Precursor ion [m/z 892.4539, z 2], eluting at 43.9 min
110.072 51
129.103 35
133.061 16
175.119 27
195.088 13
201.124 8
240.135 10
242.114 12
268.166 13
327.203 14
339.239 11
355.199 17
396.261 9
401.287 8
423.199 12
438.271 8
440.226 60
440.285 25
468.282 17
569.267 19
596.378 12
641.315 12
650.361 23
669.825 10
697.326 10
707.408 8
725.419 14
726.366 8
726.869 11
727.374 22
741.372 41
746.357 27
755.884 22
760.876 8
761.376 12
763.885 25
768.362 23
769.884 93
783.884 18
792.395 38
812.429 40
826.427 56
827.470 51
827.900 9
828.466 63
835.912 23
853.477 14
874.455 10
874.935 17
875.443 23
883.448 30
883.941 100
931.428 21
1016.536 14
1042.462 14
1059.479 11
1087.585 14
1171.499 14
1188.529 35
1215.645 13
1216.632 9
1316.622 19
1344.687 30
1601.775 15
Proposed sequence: LSGPLKEQYAQEHGLN, probability 99%
Elemental formula: C78H122N22O26
Explained intensity: 69%
Protein: Phosphomevalonate kinase (PMVK, Q15126)
Residues: 43-58
Species: Homo sapiens
Observed mass: 1782.893 Da
Order taken from the database: none
Fragment matches:
110.072 51 imm. H
129.103 35 unknown
133.061 16 y_1
175.119 27 unknown
195.088 13 internal HG
201.124 8 b_2
240.135 10 b_3-H2O
242.114 12 internal SGP
268.166 13 internal GPL
327.203 14 a_4
339.239 11 internal PLK
355.199 17 b_4
396.261 9 internal GPLK
401.287 8 unknown
423.199 12 y_4-NH3
438.271 8 unknown
440.226 60 y_4
440.285 25 a_5
468.282 17 b_5
569.267 19 y_5
596.378 12 b_6
641.315 12 unknown
650.361 23 unknown
669.825 10 unknown
697.326 10 y_6
707.408 8 b_7-H2O
725.419 14 b_7
726.366 8 unknown
726.869 11 unknown
727.374 22 unknown
741.372 41 b_13++
746.357 27 unknown
755.884 22 unknown
760.876 8 b_14-H2O++
761.376 12 b_14-NH3++
763.885 25 y_13++
768.362 23 y_7
769.884 93 b_14++
783.884 18 y_14-NH3++
792.395 38 y_14++
812.429 40 unknown
826.427 56 b_15++
827.470 51 unknown
827.900 9 unknown
828.466 63 unknown
835.912 23 y_15++
853.477 14 b_8
874.455 10 unknown
874.935 17 unknown
875.443 23 unknown
883.448 30 precursor-H2O++
883.941 100 precursor-NH3++
931.428 21 y_8
1016.536 14 b_9
1042.462 14 y_9-NH3
1059.479 11 y_9
1087.585 14 b_10
1171.499 14 y_10-NH3
1188.529 35 y_10
1215.645 13 b_11
1216.632 9 unknown
1316.622 19 y_11
1344.687 30 b_12
1601.775 15 unknown

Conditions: The sample was sourced from Homo sapiens. Sample details: material: bladder tissue; method: LC-MS/MS, Q Exactive HF. Peptides were fragmented with HCD.